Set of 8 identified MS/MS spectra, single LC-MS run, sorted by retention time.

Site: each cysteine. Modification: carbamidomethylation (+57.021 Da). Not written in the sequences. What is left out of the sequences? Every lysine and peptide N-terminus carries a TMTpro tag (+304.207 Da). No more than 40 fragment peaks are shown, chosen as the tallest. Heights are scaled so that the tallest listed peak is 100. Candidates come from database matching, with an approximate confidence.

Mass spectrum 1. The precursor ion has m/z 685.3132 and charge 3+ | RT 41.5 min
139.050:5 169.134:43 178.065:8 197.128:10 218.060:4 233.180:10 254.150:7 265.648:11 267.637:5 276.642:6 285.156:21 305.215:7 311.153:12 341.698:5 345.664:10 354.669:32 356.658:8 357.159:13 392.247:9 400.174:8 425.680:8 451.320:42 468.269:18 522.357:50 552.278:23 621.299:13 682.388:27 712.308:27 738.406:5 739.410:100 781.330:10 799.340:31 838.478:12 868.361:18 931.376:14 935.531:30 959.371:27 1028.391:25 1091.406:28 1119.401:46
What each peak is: {"internal PV-CO": 169.134, "internal PV": 197.128, "internal GC": 218.060, "internal PVG": 254.150, "tag ion": 305.215, "y3++": 341.698, "internal CPV": 357.159, "b1": 392.247, "y1": 451.320, "y6++": 468.269, "y2": 522.357, "b2": 552.278, "y3": 682.388, "b3": 712.308, "y4": 739.410, "b4-H2O": 781.330, "b4": 799.340, "y5": 838.478, "a5": 931.376, "y6": 935.531, "b5": 959.371, "a6": 1091.406, "b6": 1119.401}
Leading candidate: SCCSCCPVGCAK (confidence 99%)
Mods: only the fixed ones
Theoretical neutral mass: 2052.9169 Da
Mass error: +0.4 ppm

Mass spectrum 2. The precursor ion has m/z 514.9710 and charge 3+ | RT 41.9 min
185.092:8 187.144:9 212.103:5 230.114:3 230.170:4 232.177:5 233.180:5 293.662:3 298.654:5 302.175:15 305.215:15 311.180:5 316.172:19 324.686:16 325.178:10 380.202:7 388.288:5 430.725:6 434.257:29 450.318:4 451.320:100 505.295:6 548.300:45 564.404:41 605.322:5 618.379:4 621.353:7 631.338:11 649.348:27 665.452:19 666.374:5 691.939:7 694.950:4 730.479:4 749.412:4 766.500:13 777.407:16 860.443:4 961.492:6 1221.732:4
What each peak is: {"internal TQ-H2O": 212.103, "internal TQ": 230.114, "tag ion": 305.215, "b1": 434.257, "y1": 451.320, "b2": 548.300, "y2": 564.404, "a3": 621.353, "b3-H2O": 631.338, "b3": 649.348, "y3": 665.452, "a4": 749.412, "y4": 766.500, "b4": 777.407, "b5-H2O": 860.443, "b6-H2O": 961.492}
Leading candidate: ENTQTTIK (confidence 99%)
Mods: only the fixed ones
Theoretical neutral mass: 1541.8910 Da
Mass error: +0.1 ppm

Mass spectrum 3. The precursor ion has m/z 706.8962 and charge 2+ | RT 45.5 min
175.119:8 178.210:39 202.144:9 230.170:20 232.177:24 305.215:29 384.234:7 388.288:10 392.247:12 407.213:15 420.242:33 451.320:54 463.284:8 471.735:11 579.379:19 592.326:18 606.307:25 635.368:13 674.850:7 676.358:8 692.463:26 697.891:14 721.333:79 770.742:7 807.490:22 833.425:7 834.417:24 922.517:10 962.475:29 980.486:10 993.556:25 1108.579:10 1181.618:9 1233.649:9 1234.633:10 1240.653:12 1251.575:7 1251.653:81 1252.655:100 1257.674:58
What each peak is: {"tag ion": 305.215, "a1": 392.247, "b1": 420.242, "y1": 451.320, "a2": 463.284, "y2": 579.379, "b3": 606.307, "y3": 692.463, "p-H2O++": 697.891, "b4": 721.333, "y4": 807.490, "b5": 834.417, "y5": 922.517, "b6": 962.475, "y6": 993.556}
Leading candidate: DADDLQK (confidence 99%)
Mods: only the fixed ones
Theoretical neutral mass: 1411.7804 Da
Mass error: -1.8 ppm

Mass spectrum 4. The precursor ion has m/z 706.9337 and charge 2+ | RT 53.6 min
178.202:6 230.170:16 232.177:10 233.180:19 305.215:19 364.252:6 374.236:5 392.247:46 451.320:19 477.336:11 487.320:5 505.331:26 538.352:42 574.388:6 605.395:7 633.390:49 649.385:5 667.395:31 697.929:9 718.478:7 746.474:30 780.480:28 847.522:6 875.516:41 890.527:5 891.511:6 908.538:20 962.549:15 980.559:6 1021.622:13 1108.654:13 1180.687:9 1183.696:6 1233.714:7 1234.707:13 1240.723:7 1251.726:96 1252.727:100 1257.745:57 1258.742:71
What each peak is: {"tag ion": 305.215, "a1": 364.252, "b1": 392.247, "y1": 451.320, "a2": 477.336, "b2-H2O": 487.320, "b2": 505.331, "y2": 538.352, "a3": 605.395, "b3": 633.390, "y3-H2O": 649.385, "y3": 667.395, "p-H2O++": 697.929, "a4": 718.478, "b4": 746.474, "y4": 780.480, "a5": 847.522, "b5": 875.516, "y5-H2O": 890.527, "y5-NH3": 891.511, "y5": 908.538, "b6": 962.549, "y6": 1021.622}
Leading candidate: SLQLESK (confidence 99%)
Mods: only the fixed ones
Theoretical neutral mass: 1411.8532 Da
Mass error: -0.2 ppm

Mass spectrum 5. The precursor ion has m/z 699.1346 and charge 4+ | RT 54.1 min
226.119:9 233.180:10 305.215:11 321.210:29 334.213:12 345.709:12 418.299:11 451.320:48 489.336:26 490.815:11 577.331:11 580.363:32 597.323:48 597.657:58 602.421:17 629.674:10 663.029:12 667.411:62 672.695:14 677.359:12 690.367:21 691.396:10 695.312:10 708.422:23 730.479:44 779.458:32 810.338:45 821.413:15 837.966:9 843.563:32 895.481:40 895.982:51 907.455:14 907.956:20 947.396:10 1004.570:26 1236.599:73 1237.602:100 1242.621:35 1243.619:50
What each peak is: {"tag ion": 305.215, "y3-H2O++": 345.709, "b1": 418.299, "y1": 451.320, "b2": 489.336, "b6++": 490.815, "y2": 580.363, "b13+++": 597.323, "b13+++ iso1": 597.657, "b3": 602.421, "b14+++": 629.674, "y3-NH3": 691.396, "internal PDRNPD": 695.312, "y3": 708.422, "b4": 730.479, "y4": 779.458, "b12++": 837.966, "b5": 843.563, "b13++": 895.481, "b13++ iso1": 895.982, "y13++": 907.455, "y13++ iso1": 907.956, "y6": 1004.570}
Leading candidate: LALQLHPDRNPDDPQAQEK (confidence 99%)
Mods: only the fixed ones
Theoretical neutral mass: 2792.5066 Da
Mass error: +1.0 ppm

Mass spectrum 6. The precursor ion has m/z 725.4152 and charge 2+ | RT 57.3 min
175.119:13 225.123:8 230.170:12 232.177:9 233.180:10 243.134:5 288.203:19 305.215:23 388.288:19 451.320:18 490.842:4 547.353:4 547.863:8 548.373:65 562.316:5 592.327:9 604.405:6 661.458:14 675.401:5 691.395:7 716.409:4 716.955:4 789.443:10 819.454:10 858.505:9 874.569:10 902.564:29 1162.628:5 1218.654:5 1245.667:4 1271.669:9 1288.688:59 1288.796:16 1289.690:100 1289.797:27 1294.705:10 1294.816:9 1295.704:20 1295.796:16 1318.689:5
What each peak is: {"y1": 175.119, "y2": 288.203, "tag ion": 305.215, "b3": 592.327, "b4": 691.395, "p-H2O++": 716.409, "b5": 819.454, "y7": 858.505, "b8": 1162.628}
Leading candidate: GTEVQLTELR (confidence 90%)
Mods: only the fixed ones
Theoretical neutral mass: 1448.8159 Da
Mass error: -0.1 ppm

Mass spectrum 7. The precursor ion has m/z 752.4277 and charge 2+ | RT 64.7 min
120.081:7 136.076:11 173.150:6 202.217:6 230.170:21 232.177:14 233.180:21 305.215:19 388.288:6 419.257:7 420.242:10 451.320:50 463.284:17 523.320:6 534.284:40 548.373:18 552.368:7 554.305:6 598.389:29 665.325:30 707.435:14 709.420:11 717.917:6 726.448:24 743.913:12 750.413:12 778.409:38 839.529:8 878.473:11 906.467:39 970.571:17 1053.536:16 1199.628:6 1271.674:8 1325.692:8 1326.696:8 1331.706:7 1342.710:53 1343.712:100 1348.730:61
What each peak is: {"F immonium": 120.081, "tag ion": 305.215, "b1": 419.257, "y1": 451.320, "b2": 534.284, "y2": 598.389, "b3": 665.325, "y3-NH3": 709.420, "y3": 726.448, "p-NH3++": 743.913, "a4": 750.413, "b4": 778.409, "y4": 839.529, "a5": 878.473, "b5": 906.467, "y5": 970.571, "b6": 1053.536}
Leading candidate: NDMLQFK (confidence 99%)
Mods: only the fixed ones
Theoretical neutral mass: 1502.8412 Da
Mass error: -0.3 ppm

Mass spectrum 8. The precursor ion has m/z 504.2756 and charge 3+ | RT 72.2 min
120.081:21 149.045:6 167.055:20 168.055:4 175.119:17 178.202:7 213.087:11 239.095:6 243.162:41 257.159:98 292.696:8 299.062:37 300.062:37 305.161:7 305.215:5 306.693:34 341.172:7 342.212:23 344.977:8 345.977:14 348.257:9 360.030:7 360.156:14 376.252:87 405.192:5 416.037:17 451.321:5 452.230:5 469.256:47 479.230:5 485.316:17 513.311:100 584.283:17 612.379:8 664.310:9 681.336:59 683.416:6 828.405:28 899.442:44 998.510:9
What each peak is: {"F immonium": 120.081, "y1": 175.119, "internal PD": 213.087, "b2++": 257.159, "y2-NH3": 305.161, "tag ion": 305.215, "b3++": 306.693, "y5++": 341.172, "b4++": 342.212, "a1": 348.257, "internal FPD": 360.156, "b1": 376.252, "y3-NH3": 452.230, "y3": 469.256, "a2": 485.316, "b2": 513.311, "y4": 584.283, "b3": 612.379, "y5-NH3": 664.310, "y5": 681.336, "b4": 683.416, "y6": 828.405, "y7": 899.442, "y8": 998.510}
Leading candidate: AHVAFPDFFR (confidence 99%)
Mods: only the fixed ones
Theoretical neutral mass: 1509.8053 Da
Mass error: -0.2 ppm

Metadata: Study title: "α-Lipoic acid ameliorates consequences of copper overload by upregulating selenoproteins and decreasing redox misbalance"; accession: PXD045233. Material from Mus musculus was analysed. The study tests whether alpha-lipoic acid (LA) mitigates copper overload in mouse 3T3-L1 preadipocytes lacking the copper transporter Atp7a, comparing it with the copper chelator bathocuproinedisulfonate (BCS). Wild type and Atp7a knockout cells were treated with or without LA or BCS for 10 days, and their proteomes were compared by TMT-labelled and DIA proteomics. The sample: strain: 3T3-L1; material: preadipocytes; method: TMTpro labelling, no fractionation. Proteins were subjected to digestion with trypsin. The experiment used HCD for fragmentation.